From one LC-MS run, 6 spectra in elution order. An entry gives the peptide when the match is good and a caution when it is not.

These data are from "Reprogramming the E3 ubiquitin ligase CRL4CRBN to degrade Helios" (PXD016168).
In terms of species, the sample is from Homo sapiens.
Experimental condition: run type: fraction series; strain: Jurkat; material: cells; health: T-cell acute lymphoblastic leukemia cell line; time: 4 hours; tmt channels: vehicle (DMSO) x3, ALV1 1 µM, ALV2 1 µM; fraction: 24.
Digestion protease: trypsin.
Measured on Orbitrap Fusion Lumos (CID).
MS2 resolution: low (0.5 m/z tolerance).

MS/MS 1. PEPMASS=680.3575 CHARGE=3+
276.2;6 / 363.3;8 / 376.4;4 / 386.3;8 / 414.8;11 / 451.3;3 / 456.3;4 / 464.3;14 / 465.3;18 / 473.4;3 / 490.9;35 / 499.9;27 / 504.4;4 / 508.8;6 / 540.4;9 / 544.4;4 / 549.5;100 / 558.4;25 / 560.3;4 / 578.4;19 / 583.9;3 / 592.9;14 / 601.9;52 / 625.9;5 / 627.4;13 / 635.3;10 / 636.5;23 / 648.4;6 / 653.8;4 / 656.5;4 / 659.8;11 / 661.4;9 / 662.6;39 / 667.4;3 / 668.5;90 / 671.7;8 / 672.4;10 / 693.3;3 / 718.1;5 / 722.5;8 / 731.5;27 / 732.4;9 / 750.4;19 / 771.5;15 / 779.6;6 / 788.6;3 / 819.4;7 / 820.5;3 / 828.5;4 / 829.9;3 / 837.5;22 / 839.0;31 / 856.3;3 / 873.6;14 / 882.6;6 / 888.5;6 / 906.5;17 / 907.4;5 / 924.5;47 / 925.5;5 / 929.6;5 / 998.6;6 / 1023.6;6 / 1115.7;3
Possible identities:
1) [TMT6plex]-TAAAQVGTSVSSATNTSTR: firm
PTMs: a TMT 6/10/11-plex tag on the N-terminus
Formula: C79[13C]4H144N25[15N]O33
Calculated monoisotopic mass: 2038.0494 Da
Mass error: +0.6 ppm
Intensity explained: 66%
Backbone bonds with an ion: 14 of 18
Explained peaks: 276.2 y2, 363.3 y3, 414.8 b7^2, 464.3 y4, 465.3 b8^2, 473.4 b3, 499.9 b9-H2O^2, 508.8 b9^2, 544.4 b4, 549.5 b10-H2O^2, 558.4 b10^2, 560.3 y5-H2O, 578.4 y5, 592.9 b11-H2O^2, 601.9 b11^2, 636.5 b12-H2O^2, 661.4 y6-H2O, 672.4 b5, 722.5 b14-H2O^2, 731.5 b14^2, 750.4 y7, 771.5 b6, 788.6 b15^2, 828.5 b7, 837.5 y8, 839.0 b16^2, 873.6 b17-H2O^2, 882.6 b17^2, 906.5 y9-H2O, 907.4 y9-H2O isotope, 924.5 y9, 925.5 y9 isotope, 929.6 b8, 998.6 b9-H2O, 1023.6 y10, 1115.7 b10

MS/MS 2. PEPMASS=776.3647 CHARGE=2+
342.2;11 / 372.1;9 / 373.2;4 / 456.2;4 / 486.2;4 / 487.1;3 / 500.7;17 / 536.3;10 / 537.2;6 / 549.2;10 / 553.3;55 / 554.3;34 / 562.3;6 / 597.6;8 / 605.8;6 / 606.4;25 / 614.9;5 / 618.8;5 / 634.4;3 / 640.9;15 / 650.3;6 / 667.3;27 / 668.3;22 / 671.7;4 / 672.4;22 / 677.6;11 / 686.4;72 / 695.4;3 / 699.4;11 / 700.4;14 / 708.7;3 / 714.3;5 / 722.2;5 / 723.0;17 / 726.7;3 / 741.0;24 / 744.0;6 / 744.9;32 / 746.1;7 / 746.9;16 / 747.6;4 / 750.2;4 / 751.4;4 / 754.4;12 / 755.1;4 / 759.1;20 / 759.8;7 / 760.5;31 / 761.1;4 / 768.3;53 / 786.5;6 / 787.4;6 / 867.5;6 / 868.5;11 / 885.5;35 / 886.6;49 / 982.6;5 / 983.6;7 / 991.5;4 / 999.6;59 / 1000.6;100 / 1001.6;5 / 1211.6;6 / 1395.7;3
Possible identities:
1) [TMT6plex]-FANHSVNPNC[Carbamidomethyl]Y: firm
PTMs: a TMT 6/10/11-plex tag on the N-terminus and carbamidomethylation on C10
Formula: C65[13C]4H99N18[15N]O20S
Calculated monoisotopic mass: 1550.7139 Da
Mass error: +0.6 ppm
Intensity explained: 30%
Backbone bonds with an ion: 7 of 10
Explained peaks: 342.2 y2, 456.2 y3, 536.3 y4-NH3, 553.3 y4, 562.3 b3, 650.3 y5-NH3, 667.3 y5, 699.4 b4, 768.3 precursor-NH3^2, 786.5 b5, 867.5 b6-H2O, 868.5 b6-NH3, 885.5 b6, 982.6 b7-NH3, 999.6 b7

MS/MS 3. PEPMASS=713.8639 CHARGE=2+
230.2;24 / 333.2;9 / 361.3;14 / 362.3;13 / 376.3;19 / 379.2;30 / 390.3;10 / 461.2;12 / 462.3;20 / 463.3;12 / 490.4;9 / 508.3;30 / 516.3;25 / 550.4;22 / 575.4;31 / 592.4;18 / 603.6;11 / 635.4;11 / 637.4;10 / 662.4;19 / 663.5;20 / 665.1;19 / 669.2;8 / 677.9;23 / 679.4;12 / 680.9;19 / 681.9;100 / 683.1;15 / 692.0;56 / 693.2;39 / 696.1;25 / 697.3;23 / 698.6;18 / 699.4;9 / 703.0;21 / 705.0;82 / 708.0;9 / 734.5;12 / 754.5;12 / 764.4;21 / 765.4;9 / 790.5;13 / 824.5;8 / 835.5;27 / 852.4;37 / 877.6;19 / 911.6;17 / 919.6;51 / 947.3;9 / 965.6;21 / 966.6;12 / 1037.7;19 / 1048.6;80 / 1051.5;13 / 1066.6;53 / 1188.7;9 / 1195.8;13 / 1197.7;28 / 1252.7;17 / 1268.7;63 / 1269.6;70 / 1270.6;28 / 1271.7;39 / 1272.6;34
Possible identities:
1) [TMT6plex]-MTISQQ[Deamidated]EFGR: firm
PTMs: a TMT 6/10/11-plex tag on the N-terminus and deamidation on Q6
Formula: C58[13C]4H100N15[15N]O20S
Calculated monoisotopic mass: 1425.7125 Da
Mass error: +0.5 ppm
Intensity explained: 35%
Backbone bonds with an ion: 9 of 9
Explained peaks: 333.2 a1, 361.3 b1, 379.2 y3, 462.3 b2, 508.3 y4, 575.4 b3, 637.4 y5, 662.4 b4, 705.0 precursor-H2O^2, 765.4 y6, 790.5 b5, 852.4 y7, 919.6 b6, 965.6 y8, 966.6 y8 isotope, 1048.6 b7, 1066.6 y9, 1195.8 b8, 1252.7 b9

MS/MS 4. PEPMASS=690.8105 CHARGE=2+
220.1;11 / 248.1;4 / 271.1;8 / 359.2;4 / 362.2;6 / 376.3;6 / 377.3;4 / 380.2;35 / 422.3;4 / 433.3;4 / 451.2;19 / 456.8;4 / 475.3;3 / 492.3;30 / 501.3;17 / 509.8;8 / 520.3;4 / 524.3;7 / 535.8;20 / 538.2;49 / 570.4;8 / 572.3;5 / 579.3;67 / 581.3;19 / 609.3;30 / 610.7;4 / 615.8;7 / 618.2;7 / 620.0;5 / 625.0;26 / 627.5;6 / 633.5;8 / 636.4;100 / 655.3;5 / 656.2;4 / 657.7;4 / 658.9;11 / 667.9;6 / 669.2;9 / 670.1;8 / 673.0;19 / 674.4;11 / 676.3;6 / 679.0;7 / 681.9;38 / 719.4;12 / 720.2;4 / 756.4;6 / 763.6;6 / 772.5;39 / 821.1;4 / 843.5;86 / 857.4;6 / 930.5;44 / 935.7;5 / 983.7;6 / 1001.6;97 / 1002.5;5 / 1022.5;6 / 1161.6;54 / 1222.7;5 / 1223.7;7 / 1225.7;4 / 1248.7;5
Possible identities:
1) [TMT6plex]-FM[Oxidation]TFASAC[Carbamidomethyl]SN: firm
PTMs: a TMT 6/10/11-plex tag on the N-terminus, oxidation on M2 and carbamidomethylation on C8
Formula: C56[13C]4H90N13[15N]O19S2
Calculated monoisotopic mass: 1379.6053 Da
Mass error: +0.9 ppm
Intensity explained: 52%
Backbone bonds with an ion: 9 of 9
Explained peaks: 220.1 y2, 362.2 y3-H2O, 377.3 b1, 380.2 y3, 433.3 y4-H2O, 451.2 y4, 520.3 y5-H2O, 524.3 b2, 538.2 y5, 609.3 y6, 681.9 precursor-H2O^2, 756.4 y7, 772.5 b4, 843.5 b5, 857.4 y8, 930.5 b6, 983.7 b7-H2O, 1001.6 b7, 1002.5 b7 isotope, 1161.6 b8, 1248.7 b9

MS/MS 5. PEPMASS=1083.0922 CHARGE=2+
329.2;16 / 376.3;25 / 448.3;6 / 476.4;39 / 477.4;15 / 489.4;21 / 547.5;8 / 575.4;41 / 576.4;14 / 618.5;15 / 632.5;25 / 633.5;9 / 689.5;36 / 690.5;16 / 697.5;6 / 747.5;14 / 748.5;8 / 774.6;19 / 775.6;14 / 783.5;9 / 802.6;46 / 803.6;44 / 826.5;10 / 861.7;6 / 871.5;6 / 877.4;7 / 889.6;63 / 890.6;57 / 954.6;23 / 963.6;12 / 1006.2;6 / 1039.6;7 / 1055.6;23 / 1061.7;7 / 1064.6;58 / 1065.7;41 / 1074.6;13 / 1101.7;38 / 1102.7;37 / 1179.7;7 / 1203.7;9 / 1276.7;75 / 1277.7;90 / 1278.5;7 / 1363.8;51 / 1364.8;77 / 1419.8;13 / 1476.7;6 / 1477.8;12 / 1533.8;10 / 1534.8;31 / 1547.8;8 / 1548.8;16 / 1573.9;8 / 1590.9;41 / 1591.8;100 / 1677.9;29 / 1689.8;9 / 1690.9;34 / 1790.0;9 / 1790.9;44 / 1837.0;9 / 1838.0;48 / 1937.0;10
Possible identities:
1) [TMT6plex]-VFVGGLSPDTSEEQ[Deamidated]IK[TMT6plex]: firm
PTMs: a TMT 6/10/11-plex tag on the N-terminus, deamidation on Q14 and a TMT 6/10/11-plex tag on K16
Formula: C91[13C]8H159N19[15N]2O32
Calculated monoisotopic mass: 2164.1669 Da
Mass error: +1.4 ppm
Intensity explained: 51%
Backbone bonds with an ion: 14 of 15
Explained peaks: 329.2 b1, 376.3 y1, 448.3 a2, 476.4 b2, 477.4 b2 isotope, 489.4 y2, 547.5 a3, 575.4 b3, 576.4 b3 isotope, 618.5 y3, 632.5 b4, 633.5 b4 isotope, 689.5 b5, 690.5 b5 isotope, 747.5 y4, 748.5 y4 isotope, 774.6 a6, 802.6 b6, 861.7 a7, 871.5 b7-H2O, 889.6 b7, 963.6 y6, 1064.6 y7, 1065.7 y7 isotope, 1101.7 b9, 1179.7 y8, 1276.7 y9, 1363.8 y10, 1476.7 y11, 1533.8 y12, 1547.8 b13, 1573.9 y13-NH3, 1590.9 y13, 1689.8 y14, 1790.0 b15, 1837.0 y15

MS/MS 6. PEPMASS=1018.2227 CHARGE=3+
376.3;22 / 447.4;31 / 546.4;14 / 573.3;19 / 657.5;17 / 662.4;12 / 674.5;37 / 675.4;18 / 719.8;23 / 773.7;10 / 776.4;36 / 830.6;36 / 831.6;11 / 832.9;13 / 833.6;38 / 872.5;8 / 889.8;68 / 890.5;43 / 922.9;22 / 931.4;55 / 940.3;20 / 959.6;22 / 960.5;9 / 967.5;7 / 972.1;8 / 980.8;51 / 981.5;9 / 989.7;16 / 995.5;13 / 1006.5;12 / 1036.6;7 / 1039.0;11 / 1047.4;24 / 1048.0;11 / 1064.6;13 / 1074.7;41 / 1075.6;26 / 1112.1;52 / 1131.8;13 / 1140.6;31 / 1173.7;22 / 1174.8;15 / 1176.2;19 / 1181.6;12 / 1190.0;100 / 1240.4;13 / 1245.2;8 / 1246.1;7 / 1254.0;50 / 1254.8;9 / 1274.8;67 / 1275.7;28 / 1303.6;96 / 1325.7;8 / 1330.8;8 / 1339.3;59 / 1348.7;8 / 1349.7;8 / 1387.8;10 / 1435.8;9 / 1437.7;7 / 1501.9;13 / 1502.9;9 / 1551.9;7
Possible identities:
1) [TMT6plex]-WIQEHLTDAN[Deamidated]LNLTVDEGVQVAK[TMT6plex]: fair
2) [TMT6plex]-WIQEHLTDANLN[Deamidated]LTVDEGVQVAK[TMT6plex]: speculative
Explained peaks under the best match: 376.3 y1, 447.4 y2, 546.4 y3, 657.5 b3 or y4-NH3, 662.4 b9^2, 674.5 y4, 675.4 y4 isotope, 773.7 y5, 776.4 b11^2, 830.6 y6, 831.6 y6 isotope, 833.6 b12^2, 889.8 b13^2, 959.6 y7, 960.5 y7 isotope, 1036.6 b6, 1047.4 b16^2, 1074.7 y8, 1075.6 y8 isotope, 1112.1 b17^2, 1131.8 b18-H2O^2, 1140.6 b18^2, 1173.7 y9, 1174.8 y9 isotope, 1190.0 b19^2, 1245.2 b20-H2O^2, 1254.0 b20^2 or y21-H2O^2, 1274.8 y10, 1275.7 y10 isotope, 1303.6 b21^2, 1339.3 b22^2, 1387.8 y11, 1501.9 y12, 1502.9 y12 isotope, 1551.9 b11